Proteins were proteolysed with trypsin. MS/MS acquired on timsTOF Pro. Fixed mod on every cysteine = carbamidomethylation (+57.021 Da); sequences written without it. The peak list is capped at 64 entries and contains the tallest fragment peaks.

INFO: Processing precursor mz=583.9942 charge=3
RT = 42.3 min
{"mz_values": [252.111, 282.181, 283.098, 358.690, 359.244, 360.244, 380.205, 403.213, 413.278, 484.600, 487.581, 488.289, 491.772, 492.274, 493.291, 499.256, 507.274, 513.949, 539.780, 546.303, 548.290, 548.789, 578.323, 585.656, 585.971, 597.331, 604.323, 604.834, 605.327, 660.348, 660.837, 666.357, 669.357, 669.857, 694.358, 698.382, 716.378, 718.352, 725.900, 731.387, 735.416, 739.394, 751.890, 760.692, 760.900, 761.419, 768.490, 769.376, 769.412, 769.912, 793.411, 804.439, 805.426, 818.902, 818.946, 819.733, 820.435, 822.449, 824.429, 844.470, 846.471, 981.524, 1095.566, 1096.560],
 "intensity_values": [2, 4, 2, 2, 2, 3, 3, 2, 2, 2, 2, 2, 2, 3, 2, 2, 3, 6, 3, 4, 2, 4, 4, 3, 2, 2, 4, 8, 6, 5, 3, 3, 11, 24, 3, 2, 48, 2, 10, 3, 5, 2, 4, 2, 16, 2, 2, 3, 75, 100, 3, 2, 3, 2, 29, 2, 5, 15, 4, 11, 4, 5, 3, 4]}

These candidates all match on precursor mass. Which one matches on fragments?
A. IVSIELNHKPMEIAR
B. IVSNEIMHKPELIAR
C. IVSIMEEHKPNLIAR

A
Ion types: b and y; matched: 14 for A, 4 for B and 6 for C.

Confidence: near certain, 99%
Fragment ions:
252.111 → int. NH
282.181 → b3-H2O
358.690 → y6++
359.244 → y3
380.205 → int. NHK
413.278 → b4
488.289 → y4
493.291 → int. LNHK
539.780 → y9-NH3++
546.303 → y14+++
548.290 → y9++
578.323 → precursor-NH3+++
604.834 → y10++
660.348 → y11-H2O++
660.837 → y11-NH3++
669.357 → y11++
716.378 → y6
725.900 → y12++
760.900 → y13-NH3++
769.412 → y13++
769.912 → y13++ isotope
818.946 → y14++
844.470 → y7
981.524 → y8
1095.566 → y9